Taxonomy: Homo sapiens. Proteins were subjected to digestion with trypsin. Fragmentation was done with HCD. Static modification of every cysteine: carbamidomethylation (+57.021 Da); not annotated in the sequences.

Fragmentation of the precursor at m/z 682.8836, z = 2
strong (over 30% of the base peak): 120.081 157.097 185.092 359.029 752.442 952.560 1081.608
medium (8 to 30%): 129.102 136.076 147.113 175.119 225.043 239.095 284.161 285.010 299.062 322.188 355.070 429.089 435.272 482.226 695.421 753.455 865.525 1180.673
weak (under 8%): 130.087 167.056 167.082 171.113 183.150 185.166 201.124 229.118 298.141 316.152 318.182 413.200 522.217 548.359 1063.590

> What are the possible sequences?
(+42.01)-AAVESLGFILFR
Match confidence: 99%
Alternatives: none in contention

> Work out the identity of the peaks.
F immonium at 120.081 | a2 at 157.097 | b2-H2O at 167.082 | AV internal at 171.113 | y1 at 175.119 | b2 at 185.092 | SL internal at 201.124 | VE internal at 229.118 | b3 at 284.161 | VES-H2O internal at 298.141 | VES internal at 316.152 | LGF internal at 318.182 | y2 at 322.188 | b4 at 413.200 | y3 at 435.272 | b5-H2O at 482.226 | y4 at 548.359 | y5 at 695.421 | y6 at 752.442 | y7 at 865.525 | y8 at 952.560 | y9-H2O at 1063.590 | y9 at 1081.608 | y10 at 1180.673

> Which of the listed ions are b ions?
b2, b3 and b4.